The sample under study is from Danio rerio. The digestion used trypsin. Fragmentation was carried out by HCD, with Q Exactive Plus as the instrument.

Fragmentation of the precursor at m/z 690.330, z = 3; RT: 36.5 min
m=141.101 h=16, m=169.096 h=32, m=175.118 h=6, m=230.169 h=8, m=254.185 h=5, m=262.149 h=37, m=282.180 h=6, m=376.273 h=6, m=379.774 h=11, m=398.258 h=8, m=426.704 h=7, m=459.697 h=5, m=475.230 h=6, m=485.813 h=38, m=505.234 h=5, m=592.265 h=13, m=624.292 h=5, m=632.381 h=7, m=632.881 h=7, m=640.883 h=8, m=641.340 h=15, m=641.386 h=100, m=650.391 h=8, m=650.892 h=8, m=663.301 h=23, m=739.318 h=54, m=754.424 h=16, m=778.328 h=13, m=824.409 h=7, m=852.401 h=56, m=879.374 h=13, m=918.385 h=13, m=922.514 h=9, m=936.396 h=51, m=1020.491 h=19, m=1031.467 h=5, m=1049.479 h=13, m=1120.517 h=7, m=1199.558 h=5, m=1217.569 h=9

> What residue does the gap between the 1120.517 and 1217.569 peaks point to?
The observed gap, 97.052, agrees with the residue mass of proline (P), 97.053.

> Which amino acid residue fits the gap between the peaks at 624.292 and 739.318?
The step is 115.026; aspartate (D) has residue mass 115.027 and matches it.

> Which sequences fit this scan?
#1 (tmt)-S(ph)VQDLPAIGTDASQDSR (prob. 99%)

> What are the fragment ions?
852.401 = b5, 739.318 = b4, 936.396 = y9, 262.149 = y2, 169.096 = internal-PA, 663.301 = y6, 1020.491 = b7, 754.424 = b5-98, 141.101 = internal-PA-28, 641.340 = b4-98, 592.265 = y5, 1049.479 = y10, 918.385 = y9-18, 778.328 = y7, 879.374 = y8, 1217.569 = y12, 922.514 = b7-98, 398.258 = b2-98, 230.169 = whole tag, 1120.517 = y11, 824.409 = a5, 282.180 = internal-LPA, 175.118 = y1, 624.292 = b3, 1031.467 = y10-18, 1199.558 = y12-18, 459.697 = y9-18^2+, 505.234 = y4